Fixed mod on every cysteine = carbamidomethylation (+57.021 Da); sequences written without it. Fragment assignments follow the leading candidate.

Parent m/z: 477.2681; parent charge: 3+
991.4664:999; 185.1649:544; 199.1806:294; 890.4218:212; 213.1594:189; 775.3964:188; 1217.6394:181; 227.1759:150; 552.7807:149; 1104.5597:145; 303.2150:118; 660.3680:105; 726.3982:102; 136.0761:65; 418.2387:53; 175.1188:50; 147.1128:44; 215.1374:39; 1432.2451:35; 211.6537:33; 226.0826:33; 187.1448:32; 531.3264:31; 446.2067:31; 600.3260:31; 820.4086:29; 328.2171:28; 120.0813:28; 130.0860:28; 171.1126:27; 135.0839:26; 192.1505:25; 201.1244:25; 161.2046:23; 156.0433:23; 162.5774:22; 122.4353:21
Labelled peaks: {"130.09": "y1-17", "147.11": "y1", "185.16": "a2", "187.14": "internal-LT-28", "199.18": "internal-LL-28", "213.16": "b2", "215.14": "internal-LT", "227.18": "internal-LL", "303.22": "y2", "418.24": "y3", "531.33": "y4", "552.78": "y9^2", "660.37": "y5", "775.40": "y6", "890.42": "y7", "991.47": "y8", "1104.56": "y9", "1217.64": "y10"}
First choice: IVLLTDDEIN[+0.9840]RK [confident, 99%]
Modified residues: deamidation on N10
Chemical formula: C62H108N16O22
Calculated monoisotopic mass: 1428.7824 Da
Intensity explained: 84%
Backbone bonds with an ion: 10 of 11
From protein: Protein DIS3 homolog (LOC113500872, A0A7E5WAB7)
Location: 171-182
Organism: Trichoplusia ni
Order taken from the database: I1-V2

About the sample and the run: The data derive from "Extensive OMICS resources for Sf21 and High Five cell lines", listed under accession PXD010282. Species listed for the study: Spodoptera frugiperda and Trichoplusia ni. Sample details: strain: High Five; material: cells; extract: tryptic peptides, high pH reversed-phase prefractionated; method: MaxQuant Andromeda peak list, HCD FTMS. The peptides come from proteins digested with trypsin. Charge deconvolution was applied to those fragments whose charge was readable.